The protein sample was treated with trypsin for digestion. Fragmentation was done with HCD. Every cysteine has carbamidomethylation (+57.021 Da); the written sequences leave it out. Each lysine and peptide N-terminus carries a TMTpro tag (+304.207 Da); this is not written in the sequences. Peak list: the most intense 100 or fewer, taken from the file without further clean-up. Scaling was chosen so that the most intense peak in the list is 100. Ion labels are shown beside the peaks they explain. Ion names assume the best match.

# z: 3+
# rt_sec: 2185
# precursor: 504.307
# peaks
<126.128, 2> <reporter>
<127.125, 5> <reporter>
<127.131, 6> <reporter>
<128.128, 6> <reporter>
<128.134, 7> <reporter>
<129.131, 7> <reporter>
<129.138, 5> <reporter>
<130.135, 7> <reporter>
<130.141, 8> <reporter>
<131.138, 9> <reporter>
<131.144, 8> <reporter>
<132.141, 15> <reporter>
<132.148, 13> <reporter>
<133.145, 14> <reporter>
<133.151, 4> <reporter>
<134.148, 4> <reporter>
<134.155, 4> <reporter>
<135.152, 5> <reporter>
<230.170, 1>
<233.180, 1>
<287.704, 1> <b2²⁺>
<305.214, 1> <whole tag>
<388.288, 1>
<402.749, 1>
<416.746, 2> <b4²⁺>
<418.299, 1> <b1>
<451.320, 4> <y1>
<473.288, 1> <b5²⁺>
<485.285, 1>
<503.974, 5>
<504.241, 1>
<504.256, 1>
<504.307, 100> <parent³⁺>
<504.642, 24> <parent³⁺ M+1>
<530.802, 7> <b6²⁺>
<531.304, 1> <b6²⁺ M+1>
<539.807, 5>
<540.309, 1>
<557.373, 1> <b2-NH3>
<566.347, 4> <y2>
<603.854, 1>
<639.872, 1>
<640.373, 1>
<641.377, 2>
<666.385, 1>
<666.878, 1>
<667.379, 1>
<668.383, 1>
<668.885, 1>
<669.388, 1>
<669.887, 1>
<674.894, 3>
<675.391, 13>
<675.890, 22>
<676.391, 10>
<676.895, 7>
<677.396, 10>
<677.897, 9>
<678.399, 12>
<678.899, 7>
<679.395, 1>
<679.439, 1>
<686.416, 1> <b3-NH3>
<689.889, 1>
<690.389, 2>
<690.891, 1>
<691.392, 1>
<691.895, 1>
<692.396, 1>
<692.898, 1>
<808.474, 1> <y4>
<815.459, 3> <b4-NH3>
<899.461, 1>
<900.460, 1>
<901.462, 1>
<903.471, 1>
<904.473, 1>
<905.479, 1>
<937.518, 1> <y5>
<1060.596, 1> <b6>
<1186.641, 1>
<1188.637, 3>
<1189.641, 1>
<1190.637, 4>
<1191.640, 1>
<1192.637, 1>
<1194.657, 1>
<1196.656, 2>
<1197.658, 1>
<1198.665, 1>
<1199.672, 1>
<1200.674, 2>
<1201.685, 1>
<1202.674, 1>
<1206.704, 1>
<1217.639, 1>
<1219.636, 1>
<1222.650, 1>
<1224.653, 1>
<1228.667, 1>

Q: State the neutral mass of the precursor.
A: 1509.899 Da, calculated as (m/z − 1.00728) × 3.

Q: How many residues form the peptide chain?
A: Residues: 7.

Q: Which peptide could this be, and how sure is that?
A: IREEIDK
Chance of being right: 99%
Alternatives: none in contention

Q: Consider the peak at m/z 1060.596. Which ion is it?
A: m/z 1060.596, ion b6, the first 6 residues (IREEID), charge 1+.

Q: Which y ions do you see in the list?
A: y1, y2, y4 and y5.

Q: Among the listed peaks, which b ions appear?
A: b1, b2, b4, b5 and b6.

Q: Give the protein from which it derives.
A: Septin-5 (Septin5, Q9Z2Q6), residues 206 to 212 (shared; other genes: 1).